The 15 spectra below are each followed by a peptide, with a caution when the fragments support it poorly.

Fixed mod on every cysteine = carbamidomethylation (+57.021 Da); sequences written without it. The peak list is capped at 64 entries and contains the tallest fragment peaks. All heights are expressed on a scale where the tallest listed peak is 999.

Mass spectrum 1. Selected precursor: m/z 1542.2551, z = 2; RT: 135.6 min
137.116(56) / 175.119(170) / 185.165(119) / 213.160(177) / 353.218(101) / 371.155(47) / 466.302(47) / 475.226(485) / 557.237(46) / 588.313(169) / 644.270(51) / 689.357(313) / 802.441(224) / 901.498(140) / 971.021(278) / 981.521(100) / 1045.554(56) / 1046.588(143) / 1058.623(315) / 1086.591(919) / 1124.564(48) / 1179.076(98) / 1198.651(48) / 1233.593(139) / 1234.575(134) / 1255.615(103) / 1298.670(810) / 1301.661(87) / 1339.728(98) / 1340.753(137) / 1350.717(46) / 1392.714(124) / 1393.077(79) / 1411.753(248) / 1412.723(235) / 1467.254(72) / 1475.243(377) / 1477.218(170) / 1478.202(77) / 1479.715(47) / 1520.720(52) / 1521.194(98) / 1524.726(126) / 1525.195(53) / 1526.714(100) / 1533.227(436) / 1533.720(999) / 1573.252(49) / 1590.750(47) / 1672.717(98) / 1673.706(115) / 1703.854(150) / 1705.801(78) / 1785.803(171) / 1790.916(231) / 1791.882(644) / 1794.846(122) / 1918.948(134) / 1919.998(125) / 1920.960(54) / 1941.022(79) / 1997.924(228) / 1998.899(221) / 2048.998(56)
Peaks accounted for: 175.119 (y1); 185.165 (internal VI-CO); 213.160 (internal VI); 475.226 (y4); 557.237 (b6-H2O); 588.313 (y5); 644.270 (b7-H2O); 689.357 (y6); 802.441 (y7); 901.498 (y8); 1086.591 (y10); 1124.564 (y20²⁺); 1298.670 (y12); 1411.753 (y13); 1533.227 (prec-H2O²⁺); 1533.720 (prec-NH3²⁺); 1672.717 (b16); 1703.854 (y15); 1785.803 (b17); 1790.916 (y16); 1997.924 (b19)
Peptide candidates: {"EMATAASSSSLEKSYELPDGQVITIGNER": 0.90}
Formula: C129H211N35O50S | Error: +6.2 ppm | Explained intensity: 54% | Backbone bonds with an ion: 12 of 28 | Residues the ladder does not order: E1-S9, S10-K13, Y15-E16, P18-D19, G20-Q21, G26-E28

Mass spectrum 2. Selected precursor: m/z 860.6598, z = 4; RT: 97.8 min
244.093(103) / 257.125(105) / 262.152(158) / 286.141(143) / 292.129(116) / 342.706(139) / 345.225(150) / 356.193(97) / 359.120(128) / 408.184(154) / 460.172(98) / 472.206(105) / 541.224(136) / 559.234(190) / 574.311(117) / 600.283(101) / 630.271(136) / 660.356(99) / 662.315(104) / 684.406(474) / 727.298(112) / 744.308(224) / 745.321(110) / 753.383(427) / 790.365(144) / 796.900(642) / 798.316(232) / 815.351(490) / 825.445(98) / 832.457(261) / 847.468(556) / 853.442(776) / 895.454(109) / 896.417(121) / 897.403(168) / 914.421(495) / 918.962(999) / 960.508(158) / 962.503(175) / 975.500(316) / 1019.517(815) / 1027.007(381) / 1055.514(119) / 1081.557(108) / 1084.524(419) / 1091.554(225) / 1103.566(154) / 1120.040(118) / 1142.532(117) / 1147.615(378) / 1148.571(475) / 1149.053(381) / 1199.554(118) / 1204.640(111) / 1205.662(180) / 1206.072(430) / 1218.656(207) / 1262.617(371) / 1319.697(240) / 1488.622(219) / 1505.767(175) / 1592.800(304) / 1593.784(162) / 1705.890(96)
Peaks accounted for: 244.093 (internal DGA); 257.125 (internal ANA); 286.141 (internal DVA); 342.706 (y6²⁺); 345.225 (y3); 356.193 (internal VANA); 359.120 (internal DGAD); 541.224 (b6-H2O); 559.234 (b6); 574.311 (y10²⁺); 660.356 (y12²⁺); 684.406 (y6); 727.298 (b8-NH3); 744.308 (b8); 753.383 (y14²⁺); 790.365 (y22³⁺); 796.900 (y15²⁺); 847.468 (y7); 853.442 (y16²⁺); 962.503 (y8); 1019.517 (y9); 1147.615 (y10); 1199.554 (b13); 1218.656 (y11); 1319.697 (y12); 1505.767 (y14); 1592.800 (y15); 1705.890 (y16)
Peptide candidates: {"EGSDVANAVLDGADCIM(+15.99)LSGETAKGDYPLEAVR": 0.90}
Formula: C143H231N39O55S2 | Error: +5.3 ppm | Explained intensity: 46% | Backbone bonds with an ion: 15 of 32 | Residues the ladder does not order: E1-A6, N7-A8, V9-D11, G12-A13, D14-M17, G20-E21, P28-E30, A31-R33

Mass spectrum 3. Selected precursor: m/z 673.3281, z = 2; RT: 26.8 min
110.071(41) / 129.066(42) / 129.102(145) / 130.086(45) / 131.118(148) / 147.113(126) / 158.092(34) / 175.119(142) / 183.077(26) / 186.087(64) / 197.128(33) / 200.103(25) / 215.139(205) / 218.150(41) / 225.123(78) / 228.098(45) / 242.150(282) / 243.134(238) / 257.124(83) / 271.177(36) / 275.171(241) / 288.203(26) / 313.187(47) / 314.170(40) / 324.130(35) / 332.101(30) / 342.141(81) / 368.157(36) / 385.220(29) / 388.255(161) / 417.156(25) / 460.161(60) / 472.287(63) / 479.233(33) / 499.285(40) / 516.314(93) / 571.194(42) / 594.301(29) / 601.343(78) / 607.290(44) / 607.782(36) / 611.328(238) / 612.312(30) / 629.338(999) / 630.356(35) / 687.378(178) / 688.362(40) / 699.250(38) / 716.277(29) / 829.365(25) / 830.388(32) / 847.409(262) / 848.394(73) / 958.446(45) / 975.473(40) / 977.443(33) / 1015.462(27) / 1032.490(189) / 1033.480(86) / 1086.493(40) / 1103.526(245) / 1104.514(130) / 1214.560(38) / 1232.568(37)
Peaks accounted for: 129.066 (internal AG); 129.102 (y1-H2O); 130.086 (y1-NH3); 147.113 (y1); 158.092 (internal GQ-CO); 186.087 (internal GQ); 215.139 (a2); 218.150 (y2); 225.123 (b2-H2O); 242.150 (internal QI); 243.134 (b2); 257.124 (internal AGQ); 275.171 (y3); 314.170 (b3); 332.101 (internal CGN); 388.255 (y4); 417.156 (internal AGQC); 460.161 (internal QCGN); 499.285 (y5-NH3); 516.314 (y5); 630.356 (y6); 687.378 (y7); 830.388 (y8-NH3); 847.409 (y8); 958.446 (y9-NH3); 975.473 (y9); 1015.462 (y10-NH3); 1032.490 (y10); 1086.493 (y11-NH3); 1103.526 (y11); 1232.568 (y12)
Peptide candidates: {"IQ(+0.98)AGQCGNQIGAK": 0.45, "LQ(+0.98)AGQCGNQIGAK": 0.45}
Leucine and isoleucine cannot be told apart here.

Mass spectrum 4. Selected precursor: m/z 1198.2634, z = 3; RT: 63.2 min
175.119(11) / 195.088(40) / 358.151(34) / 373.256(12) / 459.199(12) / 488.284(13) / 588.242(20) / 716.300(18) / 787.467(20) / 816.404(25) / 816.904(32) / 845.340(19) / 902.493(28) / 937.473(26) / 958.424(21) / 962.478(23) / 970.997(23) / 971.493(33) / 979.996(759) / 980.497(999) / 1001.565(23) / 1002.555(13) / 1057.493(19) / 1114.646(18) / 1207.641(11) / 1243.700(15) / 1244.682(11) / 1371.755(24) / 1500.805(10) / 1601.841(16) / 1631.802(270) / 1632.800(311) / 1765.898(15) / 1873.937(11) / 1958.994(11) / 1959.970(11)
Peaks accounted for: 175.119 (y1); 358.151 (internal GHY); 373.256 (y3); 459.199 (internal GHYT); 488.284 (y4); 787.467 (y7); 902.493 (y8); 970.997 (y18-H2O²⁺); 971.493 (y18-NH3²⁺); 979.996 (y18²⁺); 980.497 (y18²⁺ isotope); 1001.565 (y9); 1114.646 (y10); 1243.700 (y11); 1371.755 (y13); 1500.805 (y14); 1601.841 (y15); 1958.994 (y18)
Peptide candidates: {"(+42.01)-NFIFGQSGAGNNWAKGHYTEGAELVDSVLDVVR": 0.90}
Formula: C160H238N44O51 | Error: +8.4 ppm | Explained intensity: 70% | Backbone bonds with an ion: 12 of 32 | Residues the ladder does not order: N1-K15, G16-Y18, G21-A22, S27-L29

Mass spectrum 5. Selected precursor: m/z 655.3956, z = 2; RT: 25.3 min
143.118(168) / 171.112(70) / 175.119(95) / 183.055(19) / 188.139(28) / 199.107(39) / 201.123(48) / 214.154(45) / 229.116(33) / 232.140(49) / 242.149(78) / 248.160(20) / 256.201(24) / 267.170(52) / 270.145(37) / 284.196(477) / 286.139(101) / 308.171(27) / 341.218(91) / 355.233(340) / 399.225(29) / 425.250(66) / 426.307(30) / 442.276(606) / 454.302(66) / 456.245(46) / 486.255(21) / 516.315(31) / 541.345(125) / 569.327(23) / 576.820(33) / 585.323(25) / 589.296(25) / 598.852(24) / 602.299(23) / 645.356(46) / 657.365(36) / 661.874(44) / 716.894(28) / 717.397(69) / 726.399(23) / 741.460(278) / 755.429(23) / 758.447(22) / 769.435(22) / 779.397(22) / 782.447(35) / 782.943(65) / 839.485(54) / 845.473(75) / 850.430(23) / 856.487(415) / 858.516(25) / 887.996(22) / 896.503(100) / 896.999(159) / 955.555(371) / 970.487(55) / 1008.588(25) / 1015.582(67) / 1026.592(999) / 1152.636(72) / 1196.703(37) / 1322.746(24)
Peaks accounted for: 143.118 (internal AV-CO); 171.112 (internal AV); 175.119 (y1); 201.123 (internal SL); 232.140 (y2); 256.201 (a2); 267.170 (b2-NH3); 284.196 (b2); 286.139 (internal AVD); 355.233 (b3); 425.250 (y4-NH3); 426.307 (a4); 442.276 (y4); 454.302 (b4); 541.345 (y5); 569.327 (b5); 741.460 (y7); 856.487 (y8); 955.555 (y9); 1008.588 (y10-H2O); 1026.592 (y10)
Peptide candidates: {"(+42.01)-IKAVDSLVPIGR": 0.75, "IK(+42.01)AVDSLVPIGR": 0.25}
The fragments leave the site open.

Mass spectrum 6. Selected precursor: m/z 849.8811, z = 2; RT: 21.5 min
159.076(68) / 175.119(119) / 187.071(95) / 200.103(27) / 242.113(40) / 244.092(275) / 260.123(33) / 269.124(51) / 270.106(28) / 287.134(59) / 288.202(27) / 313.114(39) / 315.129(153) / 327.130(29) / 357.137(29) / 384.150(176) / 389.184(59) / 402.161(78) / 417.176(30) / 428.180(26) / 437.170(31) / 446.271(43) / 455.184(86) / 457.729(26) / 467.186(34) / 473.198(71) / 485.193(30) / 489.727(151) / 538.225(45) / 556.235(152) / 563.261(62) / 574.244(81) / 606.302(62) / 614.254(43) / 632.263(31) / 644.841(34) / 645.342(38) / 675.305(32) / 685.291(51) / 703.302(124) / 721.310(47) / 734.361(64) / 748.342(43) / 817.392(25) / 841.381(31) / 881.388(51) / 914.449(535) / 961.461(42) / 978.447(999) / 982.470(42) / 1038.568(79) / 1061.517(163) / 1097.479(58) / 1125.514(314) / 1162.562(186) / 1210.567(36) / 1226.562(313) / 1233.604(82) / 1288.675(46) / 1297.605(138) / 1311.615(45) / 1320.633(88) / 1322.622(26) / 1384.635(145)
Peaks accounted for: 159.076 (a2); 175.119 (y1); 187.071 (b2); 200.103 (internal AGA); 242.113 (internal SAT-H2O); 244.092 (b3); 260.123 (internal SAT); 287.134 (a4); 288.202 (y2); 315.129 (b4); 384.150 (b5-H2O); 402.161 (b5); 446.271 (y4); 455.184 (b6-H2O); 457.729 (y8-CH4SO²⁺); 473.198 (b6); 489.727 (y8²⁺); 556.235 (b7-H2O); 563.261 (y9²⁺); 574.244 (b7); 606.302 (y5); 703.302 (b8-H2O); 721.310 (b8); 734.361 (y6); 748.342 (y14-NH3²⁺); 817.392 (y7-CH4SO); 881.388 (y7); 914.449 (y8-CH4SO); 978.447 (y8); 1061.517 (y9-CH4SO); 1125.514 (y9); 1162.562 (y10-CH4SO); 1226.562 (y10); 1233.604 (y11-CH4SO); 1297.605 (y11); 1320.633 (y12-CH4SO); 1384.635 (y12)
Peptide candidates: {"DAGASATFPM(+15.99)QCSALR": 0.99}
Formula: C69H111N21O25S2 | Error: -1.5 ppm | Explained intensity: 83% | Backbone bonds with an ion: 13 of 15 | Residues the ladder does not order: D1-A2, S13-A14

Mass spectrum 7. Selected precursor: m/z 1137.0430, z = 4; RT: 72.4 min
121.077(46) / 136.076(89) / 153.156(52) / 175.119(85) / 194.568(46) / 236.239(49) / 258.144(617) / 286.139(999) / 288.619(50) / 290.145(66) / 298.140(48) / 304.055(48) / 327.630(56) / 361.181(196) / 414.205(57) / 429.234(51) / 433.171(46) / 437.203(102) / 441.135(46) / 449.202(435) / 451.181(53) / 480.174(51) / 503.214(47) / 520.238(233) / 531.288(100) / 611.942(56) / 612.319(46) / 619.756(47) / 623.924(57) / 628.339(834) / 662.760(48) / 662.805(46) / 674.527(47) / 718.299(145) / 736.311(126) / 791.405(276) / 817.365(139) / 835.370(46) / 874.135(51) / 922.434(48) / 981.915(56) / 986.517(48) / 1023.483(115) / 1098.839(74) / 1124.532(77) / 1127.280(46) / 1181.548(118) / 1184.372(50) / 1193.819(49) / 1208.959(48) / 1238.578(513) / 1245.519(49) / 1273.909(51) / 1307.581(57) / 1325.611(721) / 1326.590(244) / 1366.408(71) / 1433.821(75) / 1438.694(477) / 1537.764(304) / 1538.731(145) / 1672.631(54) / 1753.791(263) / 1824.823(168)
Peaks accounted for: 136.076 (immonium Y); 175.119 (y1); 258.144 (internal LSG); 290.145 (y2); 361.181 (y3); 531.288 (y5); 628.339 (y6); 791.405 (y7); 922.434 (y8); 1023.483 (y9); 1124.532 (y10); 1181.548 (y11); 1238.578 (y12); 1325.611 (y13); 1438.694 (y14); 1537.764 (y15)
Peptide candidates: {"(+42.01)-GIHETTYNSIMKCDIDIRKDLYANNVLSGGTTMYPGIADR": 0.90}
Formula: C195H310N54O65S3 | Error: -7.6 ppm | Explained intensity: 49% | Backbone bonds with an ion: 14 of 39 | Residues the ladder does not order: G1-N25, G36-I37

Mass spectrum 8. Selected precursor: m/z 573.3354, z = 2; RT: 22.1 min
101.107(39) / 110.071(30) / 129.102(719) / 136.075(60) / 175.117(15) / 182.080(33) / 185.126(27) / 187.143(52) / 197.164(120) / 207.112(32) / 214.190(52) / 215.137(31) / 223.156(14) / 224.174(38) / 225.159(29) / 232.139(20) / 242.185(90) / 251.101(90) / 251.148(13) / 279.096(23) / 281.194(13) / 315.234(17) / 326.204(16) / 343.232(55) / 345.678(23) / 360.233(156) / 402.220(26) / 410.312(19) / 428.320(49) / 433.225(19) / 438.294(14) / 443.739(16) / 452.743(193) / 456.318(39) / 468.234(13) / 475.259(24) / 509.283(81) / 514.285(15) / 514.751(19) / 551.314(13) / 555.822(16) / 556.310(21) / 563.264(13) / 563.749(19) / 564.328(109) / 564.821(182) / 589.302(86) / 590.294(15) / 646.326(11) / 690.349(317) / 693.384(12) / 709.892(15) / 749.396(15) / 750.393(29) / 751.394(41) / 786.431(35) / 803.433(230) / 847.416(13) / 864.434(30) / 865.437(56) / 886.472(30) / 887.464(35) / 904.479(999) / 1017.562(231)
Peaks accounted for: 101.107 (a1); 175.117 (y1); 187.143 (internal IT-CO); 214.190 (a2); 215.137 (internal IT); 224.174 (b2-H2O); 225.159 (b2-NH3); 232.139 (y2); 242.185 (b2); 315.234 (a3); 326.204 (b3-NH3); 343.232 (b3); 345.678 (y6²⁺); 360.233 (y3); 402.220 (y7²⁺); 428.320 (a4); 443.739 (y8-H2O²⁺); 452.743 (y8²⁺); 456.318 (b4); 475.259 (y4); 509.283 (y9²⁺); 564.328 (prec-H2O²⁺); 564.821 (prec-NH3²⁺); 589.302 (y5); 690.349 (y6); 786.431 (b7); 803.433 (y7); 886.472 (y8-H2O); 904.479 (y8); 1017.562 (y9)
Peptide candidates: {"KITITNDKGR": 0.99}
Formula: C48H88N16O16 | Error: -0.2 ppm | Explained intensity: 67% | Backbone bonds with an ion: 9 of 9 | Residues the ladder does not order: none

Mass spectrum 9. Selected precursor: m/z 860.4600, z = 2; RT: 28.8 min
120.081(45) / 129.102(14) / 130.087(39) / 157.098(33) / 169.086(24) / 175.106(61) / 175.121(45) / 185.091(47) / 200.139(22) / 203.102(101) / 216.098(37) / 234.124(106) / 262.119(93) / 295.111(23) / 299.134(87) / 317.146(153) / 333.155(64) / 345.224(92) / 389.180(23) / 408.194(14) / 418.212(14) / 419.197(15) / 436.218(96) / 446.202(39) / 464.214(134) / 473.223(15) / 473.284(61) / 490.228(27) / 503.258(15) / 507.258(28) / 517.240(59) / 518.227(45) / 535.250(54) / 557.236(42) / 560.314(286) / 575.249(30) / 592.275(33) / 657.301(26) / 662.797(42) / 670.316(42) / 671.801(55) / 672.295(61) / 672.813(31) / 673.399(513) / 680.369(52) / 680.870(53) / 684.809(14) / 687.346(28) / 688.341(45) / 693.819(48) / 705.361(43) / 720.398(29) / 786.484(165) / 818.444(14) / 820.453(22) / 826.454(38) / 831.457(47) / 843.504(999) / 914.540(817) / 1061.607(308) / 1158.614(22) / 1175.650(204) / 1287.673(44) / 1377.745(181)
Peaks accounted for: 120.081 (immonium F); 175.106 (internal TT-CO); 175.121 (y1); 185.091 (internal TT-H2O); 203.102 (internal TT); 216.098 (internal TN); 234.124 (internal NF-CO); 262.119 (internal NF); 299.134 (internal TTN-H2O); 317.146 (internal TTN); 333.155 (internal NFA); 345.224 (y3); 464.214 (internal TTNF); 473.284 (y4); 560.314 (y5); 673.399 (y6); 680.369 (y13-H2O²⁺); 680.870 (y13-NH3²⁺); 786.484 (y7); 843.504 (y8); 914.540 (y9); 1061.607 (y10); 1175.650 (y11); 1377.745 (y13)
Peptide candidates: {"(+42.01)-GSRTTNFAGILSQGLR": 0.99}
Formula: C73H122N24O24 | Error: -0.5 ppm | Explained intensity: 78% | Backbone bonds with an ion: 11 of 15 | Residues the ladder does not order: G1-R3, G14-L15

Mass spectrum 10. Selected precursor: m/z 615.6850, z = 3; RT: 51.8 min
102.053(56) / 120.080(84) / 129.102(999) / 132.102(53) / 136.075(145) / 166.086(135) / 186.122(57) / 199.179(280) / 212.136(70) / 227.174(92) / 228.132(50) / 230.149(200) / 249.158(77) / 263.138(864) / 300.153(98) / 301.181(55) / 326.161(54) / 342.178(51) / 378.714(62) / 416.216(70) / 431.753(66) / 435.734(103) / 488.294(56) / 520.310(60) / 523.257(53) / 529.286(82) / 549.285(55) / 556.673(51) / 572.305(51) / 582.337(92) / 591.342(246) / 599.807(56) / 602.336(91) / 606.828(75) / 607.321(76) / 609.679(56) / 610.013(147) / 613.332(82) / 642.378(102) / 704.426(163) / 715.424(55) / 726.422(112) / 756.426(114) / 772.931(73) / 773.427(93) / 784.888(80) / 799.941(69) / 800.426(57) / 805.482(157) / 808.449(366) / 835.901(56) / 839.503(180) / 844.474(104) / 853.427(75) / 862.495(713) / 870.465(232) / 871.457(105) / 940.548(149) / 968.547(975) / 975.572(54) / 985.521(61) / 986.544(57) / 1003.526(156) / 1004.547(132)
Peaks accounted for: 129.102 (y1-H2O); 212.136 (b2-H2O); 230.149 (b2); 300.153 (internal ADL); 342.178 (internal INN); 378.714 (b7²⁺); 416.216 (b4); 431.753 (y9²⁺); 435.734 (b8²⁺); 488.294 (y10²⁺); 520.310 (y5); 591.342 (y6); 602.336 (y12²⁺); 609.679 (prec-H2O³⁺); 610.013 (prec-NH3³⁺); 642.378 (b6); 704.426 (y7); 715.424 (y14²⁺); 756.426 (b7); 772.931 (y15²⁺); 773.427 (y15²⁺ isotope); 799.941 (y16-NH3²⁺); 805.482 (y8); 808.449 (y16²⁺); 844.474 (y9-H2O); 853.427 (b8-NH3); 862.495 (y9); 870.465 (b8); 975.572 (y10)
Peptide candidates: {"TKADLINNLGTIAKSGTK": 0.99}
Formula: C79H141N23O27 | Error: -1.9 ppm | Explained intensity: 50% | Backbone bonds with an ion: 11 of 17 | Residues the ladder does not order: T1-K2, K14-K18

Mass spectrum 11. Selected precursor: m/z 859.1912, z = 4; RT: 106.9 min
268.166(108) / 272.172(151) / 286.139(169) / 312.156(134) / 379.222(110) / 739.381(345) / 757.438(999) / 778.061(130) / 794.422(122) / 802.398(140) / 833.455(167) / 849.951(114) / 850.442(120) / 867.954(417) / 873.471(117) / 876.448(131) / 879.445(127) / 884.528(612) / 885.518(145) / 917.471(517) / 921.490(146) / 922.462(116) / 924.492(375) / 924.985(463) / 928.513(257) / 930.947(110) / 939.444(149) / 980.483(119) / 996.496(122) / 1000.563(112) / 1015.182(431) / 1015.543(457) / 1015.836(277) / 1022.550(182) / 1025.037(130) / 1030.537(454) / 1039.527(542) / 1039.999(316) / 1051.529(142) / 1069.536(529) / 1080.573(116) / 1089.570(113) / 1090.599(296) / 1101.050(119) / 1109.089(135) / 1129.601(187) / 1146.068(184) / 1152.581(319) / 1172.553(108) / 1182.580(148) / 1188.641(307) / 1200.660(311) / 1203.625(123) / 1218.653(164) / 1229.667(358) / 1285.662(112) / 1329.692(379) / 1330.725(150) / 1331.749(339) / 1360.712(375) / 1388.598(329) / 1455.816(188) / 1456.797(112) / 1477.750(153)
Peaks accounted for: 379.222 (y6²⁺); 757.438 (y6); 917.471 (y7); 922.462 (b16²⁺); 1015.182 (y26³⁺); 1069.536 (y27³⁺); 1152.581 (b20²⁺); 1200.660 (y10); 1329.692 (y11)
Peptide candidates: {"LLYGTEVHTDTNKIEEFLEAVLCPPRYPK picked at isotope +1": 0.85, "LLYGTEVHTDTN(+0.98)KIEEFLEAVLCPPRYPK": 0.05}
A deamidated peptide is hard to tell from a heavier isotope of the unmodified one.
Formula: C156H242N38O47S | Explained intensity: 24% | Backbone bonds with an ion: 8 of 28 | Residues the ladder does not order: G4-E16, F17-L18, V21-L22, P24-K29

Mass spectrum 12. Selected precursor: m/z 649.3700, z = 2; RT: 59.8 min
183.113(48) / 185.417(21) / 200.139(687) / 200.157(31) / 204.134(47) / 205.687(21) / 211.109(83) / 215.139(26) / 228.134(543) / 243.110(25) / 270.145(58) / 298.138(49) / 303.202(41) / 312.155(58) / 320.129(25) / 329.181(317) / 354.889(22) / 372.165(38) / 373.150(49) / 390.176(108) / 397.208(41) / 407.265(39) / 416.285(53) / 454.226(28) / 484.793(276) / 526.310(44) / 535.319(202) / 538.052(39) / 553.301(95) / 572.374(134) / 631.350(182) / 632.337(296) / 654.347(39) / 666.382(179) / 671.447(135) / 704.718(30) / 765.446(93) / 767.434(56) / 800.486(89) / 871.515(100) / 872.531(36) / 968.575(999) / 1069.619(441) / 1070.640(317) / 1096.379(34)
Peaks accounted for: 200.139 (a2); 204.134 (y2); 211.109 (b2-NH3); 215.139 (internal IT); 228.134 (b2); 270.145 (internal TPA); 298.138 (internal PAE); 303.202 (y3); 312.155 (b3-NH3); 329.181 (b3); 397.208 (internal PAEV); 416.285 (y4); 454.226 (internal PAEVG); 484.793 (y10²⁺); 526.310 (y11-H2O²⁺); 535.319 (y11²⁺); 572.374 (y6); 671.447 (y7); 800.486 (y8); 871.515 (y9); 968.575 (y10); 1069.619 (y11)
Peptide candidates: {"NITPAEVGVLVGK picked at isotope +1": 0.90}
Formula: C58H101N15O18 | Explained intensity: 71% | Backbone bonds with an ion: 9 of 12 | Residues the ladder does not order: N1-I2, G8-V9, G12-K13

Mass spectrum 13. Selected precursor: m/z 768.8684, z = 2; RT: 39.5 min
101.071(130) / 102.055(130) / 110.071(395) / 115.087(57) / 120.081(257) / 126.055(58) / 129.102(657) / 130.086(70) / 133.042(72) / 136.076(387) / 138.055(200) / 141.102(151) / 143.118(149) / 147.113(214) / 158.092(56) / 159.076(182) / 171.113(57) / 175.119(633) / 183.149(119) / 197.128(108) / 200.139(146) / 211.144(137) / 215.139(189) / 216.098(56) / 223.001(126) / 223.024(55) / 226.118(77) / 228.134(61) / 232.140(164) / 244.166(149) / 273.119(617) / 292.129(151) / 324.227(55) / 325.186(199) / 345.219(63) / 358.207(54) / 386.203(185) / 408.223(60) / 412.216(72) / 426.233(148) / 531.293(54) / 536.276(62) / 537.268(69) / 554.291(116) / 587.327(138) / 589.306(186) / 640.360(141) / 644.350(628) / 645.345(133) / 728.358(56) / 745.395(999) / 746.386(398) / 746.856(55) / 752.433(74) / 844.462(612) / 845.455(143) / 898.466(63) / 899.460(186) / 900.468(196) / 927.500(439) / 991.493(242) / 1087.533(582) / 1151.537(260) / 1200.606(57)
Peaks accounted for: 133.042 (immonium C(cam)); 158.092 (y1-NH3); 159.076 (b2); 175.119 (y1); 216.098 (internal TGG); 232.140 (y2); 273.119 (b3); 358.207 (a4); 386.203 (b4); 587.327 (y6); 644.350 (y7); 745.395 (y8); 844.462 (y9); 927.500 (y10-CH4SO); 991.493 (y10); 1087.533 (y11-CH4SO); 1151.537 (y11)
Peptide candidates: {"TGNLCM(+15.99)VTGGANLGR": 0.99}
Formula: C60H105N21O22S2 | Error: +2.5 ppm | Explained intensity: 46% | Backbone bonds with an ion: 10 of 14 | Residues the ladder does not order: T1-G2, G10-L13

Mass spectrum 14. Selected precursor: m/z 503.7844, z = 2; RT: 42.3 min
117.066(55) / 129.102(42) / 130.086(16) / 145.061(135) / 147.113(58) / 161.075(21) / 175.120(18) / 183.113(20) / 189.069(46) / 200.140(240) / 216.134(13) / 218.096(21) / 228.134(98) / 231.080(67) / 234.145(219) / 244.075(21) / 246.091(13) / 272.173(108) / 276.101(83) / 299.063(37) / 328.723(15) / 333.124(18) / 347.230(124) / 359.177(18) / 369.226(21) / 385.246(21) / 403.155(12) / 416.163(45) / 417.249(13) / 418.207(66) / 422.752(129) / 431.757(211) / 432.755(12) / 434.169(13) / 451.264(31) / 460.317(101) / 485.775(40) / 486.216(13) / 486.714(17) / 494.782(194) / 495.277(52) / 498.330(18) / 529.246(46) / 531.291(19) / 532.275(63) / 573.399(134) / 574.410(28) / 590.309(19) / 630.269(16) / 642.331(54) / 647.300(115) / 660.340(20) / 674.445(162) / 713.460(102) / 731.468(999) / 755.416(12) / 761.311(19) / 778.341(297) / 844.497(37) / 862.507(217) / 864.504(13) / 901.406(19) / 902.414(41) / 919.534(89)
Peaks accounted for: 117.066 (a2); 129.102 (y1-H2O); 130.086 (y1-NH3); 145.061 (b2); 147.113 (y1); 161.075 (internal GM-CO); 189.069 (internal GM); 216.134 (y2-H2O); 234.145 (y2); 246.091 (internal GMG); 276.101 (b3); 328.723 (y6-H2O²⁺); 333.124 (b4); 347.230 (y3); 385.246 (internal GTLL); 416.163 (b5-H2O); 422.752 (y8-H2O²⁺); 431.757 (y8²⁺); 434.169 (b5); 451.264 (y9-H2O²⁺); 460.317 (y4); 494.782 (prec-H2O²⁺); 495.277 (prec-NH3²⁺); 529.246 (b6-H2O); 573.399 (y5); 642.331 (b7-H2O); 660.340 (b7); 674.445 (y6); 713.460 (y7-H2O); 731.468 (y7); 755.416 (b8-H2O); 844.497 (y8-H2O); 862.507 (y8); 919.534 (y9)
Peptide candidates: {"SGMGTLLLSK": 0.50, "SGMGTLLISK": 0.50}
Leucine and isoleucine cannot be told apart here.

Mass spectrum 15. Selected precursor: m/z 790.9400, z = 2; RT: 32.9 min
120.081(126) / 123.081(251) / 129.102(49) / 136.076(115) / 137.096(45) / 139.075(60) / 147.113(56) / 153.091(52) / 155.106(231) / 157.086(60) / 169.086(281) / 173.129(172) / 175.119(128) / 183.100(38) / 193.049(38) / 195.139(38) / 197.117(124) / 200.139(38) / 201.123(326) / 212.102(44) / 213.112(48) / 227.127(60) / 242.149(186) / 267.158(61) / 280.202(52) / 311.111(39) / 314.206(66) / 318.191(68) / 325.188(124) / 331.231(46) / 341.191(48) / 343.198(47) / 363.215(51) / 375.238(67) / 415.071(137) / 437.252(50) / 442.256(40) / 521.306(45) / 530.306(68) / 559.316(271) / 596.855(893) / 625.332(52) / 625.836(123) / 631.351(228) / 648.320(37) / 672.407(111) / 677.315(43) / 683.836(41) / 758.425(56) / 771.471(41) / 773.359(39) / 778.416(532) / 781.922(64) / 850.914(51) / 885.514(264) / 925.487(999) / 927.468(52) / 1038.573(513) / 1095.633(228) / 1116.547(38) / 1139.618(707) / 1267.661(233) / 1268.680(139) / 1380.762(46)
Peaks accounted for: 120.081 (immonium F); 173.129 (a2); 175.119 (y1); 201.123 (b2); 242.149 (internal LQ); 314.206 (b3); 325.188 (internal LQT-H2O); 343.198 (internal LQT); 530.306 (y4); 625.332 (y10-H2O²⁺); 625.836 (y10-NH3²⁺); 631.351 (y5); 778.416 (y6); 925.487 (y7); 1038.573 (y8); 1139.618 (y9); 1380.762 (y11)
Peptide candidates: {"SLLQTLFFTNQLR": 0.99}
Formula: C73H117N19O20 | Error: -4.3 ppm | Explained intensity: 47% | Backbone bonds with an ion: 9 of 12 | Residues the ladder does not order: S1-L2, N10-L12

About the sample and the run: Organism(s): Homo sapiens. Fragmentation method: HCD.